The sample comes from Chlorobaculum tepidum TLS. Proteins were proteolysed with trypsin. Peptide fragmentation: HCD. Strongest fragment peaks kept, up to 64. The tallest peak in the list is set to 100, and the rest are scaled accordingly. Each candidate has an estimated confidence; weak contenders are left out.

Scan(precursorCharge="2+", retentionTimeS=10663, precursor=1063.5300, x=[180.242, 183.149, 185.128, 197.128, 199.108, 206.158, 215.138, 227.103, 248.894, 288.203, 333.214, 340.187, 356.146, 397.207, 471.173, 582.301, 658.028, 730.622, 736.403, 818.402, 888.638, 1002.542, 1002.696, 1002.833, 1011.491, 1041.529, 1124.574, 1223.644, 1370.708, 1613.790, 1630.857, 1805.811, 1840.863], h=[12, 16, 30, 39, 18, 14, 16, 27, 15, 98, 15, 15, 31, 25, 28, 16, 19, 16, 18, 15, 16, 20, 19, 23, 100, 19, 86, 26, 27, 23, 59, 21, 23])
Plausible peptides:
* ALTPEEDFVLGSMLGYDIR (probable)
Formula: C95H148N22O31S; Theoretical neutral mass: 2125.0402 Da; Bond coverage: 8 of 18; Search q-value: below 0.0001; Protein match: DUF2023 domain-containing protein (CT1735, Q8KBQ0); Species: Chlorobaculum tepidum; Residues whose order the peaks leave open: A1-L2, P4-D7, G11-M13, L14-D17, I18-R19
Identified fragments: 185.13 -> b(2)+; 197.13 -> LT-H2O internal; 199.11 -> TP internal; 215.14 -> LT internal; 227.10 -> PE internal; 288.20 -> y(2)+; 356.15 -> PEE internal; 471.17 -> PEED internal; 736.40 -> y(6)+; 1011.49 -> y(9)+; 1124.57 -> y(10)+; 1223.64 -> y(11)+; 1370.71 -> y(12)+; 1840.86 -> y(16)+